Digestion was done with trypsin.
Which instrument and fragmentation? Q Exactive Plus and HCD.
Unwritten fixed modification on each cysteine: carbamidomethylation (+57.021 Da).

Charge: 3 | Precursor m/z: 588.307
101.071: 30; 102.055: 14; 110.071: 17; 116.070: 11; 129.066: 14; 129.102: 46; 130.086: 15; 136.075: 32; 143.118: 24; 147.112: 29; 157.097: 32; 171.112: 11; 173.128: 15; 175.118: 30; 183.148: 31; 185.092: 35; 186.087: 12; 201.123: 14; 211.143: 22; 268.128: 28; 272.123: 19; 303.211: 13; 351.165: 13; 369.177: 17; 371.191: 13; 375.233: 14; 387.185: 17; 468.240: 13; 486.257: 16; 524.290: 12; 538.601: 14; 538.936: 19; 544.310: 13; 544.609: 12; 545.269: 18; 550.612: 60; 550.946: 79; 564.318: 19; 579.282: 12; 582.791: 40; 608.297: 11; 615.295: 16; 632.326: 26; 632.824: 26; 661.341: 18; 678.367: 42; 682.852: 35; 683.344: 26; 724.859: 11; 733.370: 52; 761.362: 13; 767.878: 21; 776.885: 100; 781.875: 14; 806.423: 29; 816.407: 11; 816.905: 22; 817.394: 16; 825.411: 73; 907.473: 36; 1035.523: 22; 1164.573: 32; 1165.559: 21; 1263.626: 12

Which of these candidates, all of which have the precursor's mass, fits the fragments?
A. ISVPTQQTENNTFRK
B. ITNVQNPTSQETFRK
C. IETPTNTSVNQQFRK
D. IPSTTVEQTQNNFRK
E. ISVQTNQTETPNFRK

D - IPSTTVEQTQNNFRK.

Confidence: confident, 99%
Fragment annotation: immonium Q = 101.071; immonium E = 102.055; y1-H2O = 129.102; y1-NH3 = 130.086; y1 = 147.112; int PS-CO = 157.097; int TV-CO = 173.128; a2 = 183.148; int PS = 185.092; int TV = 201.123; b2 = 211.143; y2 = 303.211; int PSTT = 387.185; int PSTTV = 486.257; y14 3+ = 550.612; y14 3+ M+1 = 550.946; y4 = 564.318; y9 2+ = 582.791; int PSTTVE = 615.295; y10 2+ = 632.326; y10 2+ M+1 = 632.824; y5-NH3 = 661.341; y5 = 678.367; y11 2+ = 682.852; y12-NH3 2+ = 724.859; y12 2+ = 733.370; y13-H2O 2+ = 767.878; y13 2+ = 776.885; y6 = 806.423; y14-H2O 2+ = 816.407; y14-NH3 2+ = 816.905; y14 2+ = 825.411; y7 = 907.473; y8 = 1035.523; y9 = 1164.573; y10 = 1263.626